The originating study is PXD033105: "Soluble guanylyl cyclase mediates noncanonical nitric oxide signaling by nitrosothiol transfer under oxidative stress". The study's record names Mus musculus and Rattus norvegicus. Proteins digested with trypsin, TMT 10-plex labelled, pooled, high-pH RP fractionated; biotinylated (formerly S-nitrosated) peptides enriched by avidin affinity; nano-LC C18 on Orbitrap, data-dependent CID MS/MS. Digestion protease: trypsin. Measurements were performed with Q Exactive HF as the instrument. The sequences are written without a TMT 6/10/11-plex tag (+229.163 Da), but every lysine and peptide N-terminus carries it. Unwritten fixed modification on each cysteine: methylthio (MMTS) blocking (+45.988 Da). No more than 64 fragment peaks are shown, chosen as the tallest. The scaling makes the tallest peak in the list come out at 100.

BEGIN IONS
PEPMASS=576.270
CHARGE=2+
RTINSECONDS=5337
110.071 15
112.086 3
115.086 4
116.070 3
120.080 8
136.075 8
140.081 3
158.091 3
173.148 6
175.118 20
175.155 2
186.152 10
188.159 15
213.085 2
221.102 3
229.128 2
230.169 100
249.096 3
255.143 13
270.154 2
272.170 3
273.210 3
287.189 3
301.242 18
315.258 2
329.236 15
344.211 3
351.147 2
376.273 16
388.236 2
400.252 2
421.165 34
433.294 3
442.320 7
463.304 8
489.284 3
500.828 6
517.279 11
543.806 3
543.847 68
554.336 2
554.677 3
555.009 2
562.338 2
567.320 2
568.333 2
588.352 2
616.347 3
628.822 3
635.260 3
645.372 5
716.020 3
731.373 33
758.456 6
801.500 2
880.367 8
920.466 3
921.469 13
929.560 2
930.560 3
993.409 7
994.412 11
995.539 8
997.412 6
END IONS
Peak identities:
| m/z | ion |
|---|---|
| 112.086 | imm R-NH3 |
| 158.091 | y1-NH3 |
| 175.118 | y1 |
| 230.169 | intact tag |
| 255.143 | y2-NH3 |
| 272.170 | y2 |
| 287.189 | b1 |
| 388.236 | b2 |
| 421.165 | y3 |
| 489.284 | a3 |
| 517.279 | b3 |
| 588.352 | a4 |
| 616.347 | b4 |
| 635.260 | y5 |
| 731.373 | b5 |
| 880.367 | b6 |
Assignment: GTEVDCPR [99%]
PTMs: only the fixed ones; Backbone bonds with an ion: 7 of 7; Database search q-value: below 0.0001; Taxon: Rattus norvegicus